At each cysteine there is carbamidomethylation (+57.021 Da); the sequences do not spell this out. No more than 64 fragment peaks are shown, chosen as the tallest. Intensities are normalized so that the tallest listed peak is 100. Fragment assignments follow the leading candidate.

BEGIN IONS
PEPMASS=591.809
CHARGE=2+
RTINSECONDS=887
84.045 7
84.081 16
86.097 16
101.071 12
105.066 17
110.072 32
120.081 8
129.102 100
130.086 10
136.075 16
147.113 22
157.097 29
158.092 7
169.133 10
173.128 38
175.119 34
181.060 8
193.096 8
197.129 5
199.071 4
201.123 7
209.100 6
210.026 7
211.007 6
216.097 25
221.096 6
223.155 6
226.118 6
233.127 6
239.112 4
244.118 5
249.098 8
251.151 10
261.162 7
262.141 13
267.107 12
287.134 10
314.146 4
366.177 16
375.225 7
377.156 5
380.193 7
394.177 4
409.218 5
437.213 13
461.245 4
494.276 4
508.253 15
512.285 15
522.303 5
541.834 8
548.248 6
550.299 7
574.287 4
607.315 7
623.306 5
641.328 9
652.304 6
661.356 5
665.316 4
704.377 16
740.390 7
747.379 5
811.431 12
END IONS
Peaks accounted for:
147.11 → y1
262.14 → y2
375.23 → y3
512.29 → y4
641.33 → y5
740.39 → y6
811.43 → y7
157.10 → b2
461.25 → b9(2+)
130.09 → y1-NH3
494.28 → y4-H2O
226.12 → b3-H2O
129.10 → a2
287.13 → int(SQA)
366.18 → int(VEH)
380.19 → int(EHI)
437.21 → int(AVEH)
84.05 → imm. E-H2O
84.08 → imm. K-NH3
86.10 → imm. L/I
101.07 → imm. Q
110.07 → imm. H
Proposed peptides:
1. GVSQAVEHIN[+0.9840]K [confident, 99%]
Formula: C50H83N15O18
Explained intensity: 49%
Backbone bonds with an ion: 8 of 10
Observed mass: 1181.603 Da
Order not fixed by the main ion series: G1-V2, S3-Q4

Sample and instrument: The sample was obtained from Mus musculus. The digestion used trypsin. Mass spectrometer LTQ Orbitrap Velos, fragmentation HCD.